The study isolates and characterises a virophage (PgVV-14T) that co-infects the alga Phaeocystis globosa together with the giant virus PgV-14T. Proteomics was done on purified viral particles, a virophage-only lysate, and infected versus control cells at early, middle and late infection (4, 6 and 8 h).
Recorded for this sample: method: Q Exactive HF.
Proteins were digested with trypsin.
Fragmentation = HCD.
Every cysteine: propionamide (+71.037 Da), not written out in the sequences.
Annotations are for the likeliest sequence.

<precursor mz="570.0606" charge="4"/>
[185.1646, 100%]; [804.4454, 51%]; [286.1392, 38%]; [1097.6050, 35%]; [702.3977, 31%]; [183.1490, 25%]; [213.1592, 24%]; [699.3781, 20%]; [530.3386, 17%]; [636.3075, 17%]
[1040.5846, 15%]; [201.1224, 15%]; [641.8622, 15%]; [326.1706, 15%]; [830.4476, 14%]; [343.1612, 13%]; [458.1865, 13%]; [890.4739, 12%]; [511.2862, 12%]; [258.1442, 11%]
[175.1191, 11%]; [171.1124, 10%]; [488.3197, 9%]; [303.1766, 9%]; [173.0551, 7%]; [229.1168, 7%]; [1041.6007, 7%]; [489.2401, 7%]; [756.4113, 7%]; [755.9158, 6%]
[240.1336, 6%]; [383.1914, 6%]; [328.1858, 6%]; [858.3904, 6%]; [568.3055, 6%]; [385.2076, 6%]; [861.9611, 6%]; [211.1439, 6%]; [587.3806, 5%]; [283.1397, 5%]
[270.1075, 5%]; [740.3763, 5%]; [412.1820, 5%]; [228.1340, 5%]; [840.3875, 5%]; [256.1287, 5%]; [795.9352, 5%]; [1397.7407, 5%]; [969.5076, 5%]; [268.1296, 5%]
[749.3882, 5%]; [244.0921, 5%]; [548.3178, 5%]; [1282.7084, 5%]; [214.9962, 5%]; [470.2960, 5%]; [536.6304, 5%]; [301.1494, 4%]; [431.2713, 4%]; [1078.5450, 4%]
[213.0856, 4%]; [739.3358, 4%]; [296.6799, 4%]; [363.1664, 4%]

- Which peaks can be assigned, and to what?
  y3 431.2713
y4 530.3386
y6 702.3977
y7 830.4476
y9 1040.5846
y10 1097.6050
y12 1282.7084
y12²⁺ 641.8622
y13 1397.7407
y13²⁺ 699.3781
y14²⁺ 755.9158
y15²⁺ 804.4454
y15³⁺ 536.6304
y16²⁺ 861.9611
y17²⁺ 890.4739
b2 213.1592
b3 328.1858
b4 385.2076
y15-NH3²⁺ 795.9352
b8-H2O 749.3882
a2 185.1646
internal GL 171.1124
internal DG 173.0551
internal PI-CO 183.1490
internal ID-CO 201.1224
internal PI 211.1439
internal DP 213.0856
internal VQ 228.1340
internal ID 229.1168
internal GDP 270.1075
internal IDG 286.1392
internal DGK 301.1494
internal DPI 326.1706
internal DVQ 343.1612
internal LGDP 383.1914
internal PIDGK 511.2862
internal PIDGKG 568.3055
y14²⁺ 13C 756.4113

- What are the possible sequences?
  VIDGLGDPIDGKGPIQGDVQRK (prob. 0.99)